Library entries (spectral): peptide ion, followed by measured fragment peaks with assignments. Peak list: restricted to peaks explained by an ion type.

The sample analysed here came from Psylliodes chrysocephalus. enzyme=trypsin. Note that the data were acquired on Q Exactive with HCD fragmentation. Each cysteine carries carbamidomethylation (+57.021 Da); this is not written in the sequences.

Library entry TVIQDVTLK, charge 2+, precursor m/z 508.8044
(72.081, 67) (imm. V)
(74.061, 31) (a_1)
(84.045, 24) (imm. Q-NH3)
(84.081, 23) (imm. K-NH3)
(86.097, 422) (imm. L/I)
(101.071, 49) (imm. Q)
(129.102, 69) (y_1-H2O)
(130.086, 26) (y_1-NH3)
(147.113, 67) (y_1)
(173.128, 999) (a_2)
(183.113, 23) (b_2-H2O)
(187.144, 25) (int. TL-CO)
(201.123, 426) (b_2)
(215.139, 57) (int. TL)
(242.149, 55) (int. IQ)
(244.092, 41) (int. QD)
(260.197, 38) (y_2)
(357.176, 41) (int. IQD)
(361.244, 70) (y_3)
(408.744, 76) (y_7²⁺)
(460.316, 46) (y_4)
(539.283, 25) (b_5-H2O)
(557.290, 30) (b_5)
(575.340, 108) (y_5)
(686.371, 52) (y_6-NH3)
(703.398, 160) (y_6)
(816.482, 346) (y_7)
P(correct): 0.99

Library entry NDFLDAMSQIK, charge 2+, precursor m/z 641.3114
(101.071, 334) (imm. Q)
(120.081, 999) (imm. F)
(129.102, 413) (y_1-H2O)
(130.086, 205) (y_1-NH3)
(147.113, 351) (y_1)
(202.082, 281) (a_2)
(230.077, 719) (b_2)
(260.196, 131) (y_2)
(318.111, 85) (int. DAM)
(360.119, 89) (b_3-NH3)
(377.145, 634) (b_3)
(475.289, 182) (y_4)
(606.324, 144) (y_5)
(677.363, 243) (y_6)
(792.391, 606) (y_7)
(905.474, 345) (y_8)
(1052.550, 225) (y_9)
P(correct): 0.99

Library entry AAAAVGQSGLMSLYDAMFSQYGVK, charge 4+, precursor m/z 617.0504
(171.113, 49) (int. AV)
(173.129, 160) (int. SL-CO)
(186.088, 53) (int. GQ)
(201.123, 133) (int. SL)
(214.118, 338) (b_3)
(216.098, 87) (int. QS)
(219.079, 55) (int. MS)
(242.150, 57) (int. AAV)
(257.159, 101) (a_4)
(258.144, 49) (int. SGL)
(279.096, 258) (int. YD)
(285.156, 451) (b_4)
(303.202, 210) (y_3)
(313.186, 121) (int. AAAV)
(341.181, 50) (y_6²⁺)
(350.134, 125) (int. YDA)
(356.231, 119) (a_5)
(384.224, 317) (b_5)
(392.182, 110) (int. LYD)
(414.717, 142) (y_7²⁺)
(441.244, 69) (b_6)
(466.266, 251) (y_4)
(479.214, 109) (int. SLYD)
(480.228, 60) (y_8²⁺)
(569.299, 69) (b_7)
(577.301, 72) (y_5-NH3)
(594.327, 182) (y_5)
(656.332, 55) (b_8)
(681.359, 799) (y_6)
(695.349, 80) (b_9-H2O)
(713.356, 105) (b_9)
(808.431, 47) (b_10-H2O)
(810.410, 54) (y_7-H2O)
(811.395, 45) (y_7-NH3)
(826.444, 154) (b_10)
(828.425, 999) (y_7)
(957.475, 52) (b_11)
(959.463, 327) (y_8)
(1026.501, 101) (b_12-H2O)
(1030.505, 178) (y_9)
(1044.510, 53) (b_12)
(1145.530, 273) (y_10)
(1308.594, 163) (y_11)
P(correct): 0.99